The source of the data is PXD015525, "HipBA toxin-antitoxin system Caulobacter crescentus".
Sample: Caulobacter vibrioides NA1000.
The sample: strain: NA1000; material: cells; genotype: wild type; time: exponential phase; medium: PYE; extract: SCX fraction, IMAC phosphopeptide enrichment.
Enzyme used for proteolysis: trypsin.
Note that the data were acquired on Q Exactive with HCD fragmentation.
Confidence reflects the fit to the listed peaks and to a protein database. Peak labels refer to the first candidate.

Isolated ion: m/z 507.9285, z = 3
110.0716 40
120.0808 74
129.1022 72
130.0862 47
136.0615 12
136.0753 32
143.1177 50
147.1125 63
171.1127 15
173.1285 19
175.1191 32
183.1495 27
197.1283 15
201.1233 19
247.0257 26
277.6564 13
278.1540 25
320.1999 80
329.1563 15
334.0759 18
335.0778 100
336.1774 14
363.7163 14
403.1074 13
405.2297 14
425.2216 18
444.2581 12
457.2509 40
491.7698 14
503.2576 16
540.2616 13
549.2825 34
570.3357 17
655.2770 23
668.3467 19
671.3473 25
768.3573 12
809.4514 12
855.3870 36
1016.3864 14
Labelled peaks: 120.0808: immonium F | 129.1022: y1-H2O | 130.0862: y1-NH3 | 147.1125: y1 | 277.6564: b5++ | 278.1540: y2 | 329.1563: b3 | 425.2216: y3 | 457.2509: b4 | 491.7698: b9++ | 549.2825: b10++ | 655.2770: y5 | 768.3573: y6 | 855.3870: y7
Best hit: GRDKPLSLDDFMK, 99%
Mods: none
Molecular formula: C66H108N18O21S
Calculated mass: 1520.7657 Da
Error: -1.3 ppm
Explained intensity: 42%
Cleavages seen: 10 of 12
Neutral mass: 1520.764 Da
Order taken from the database: G1-D3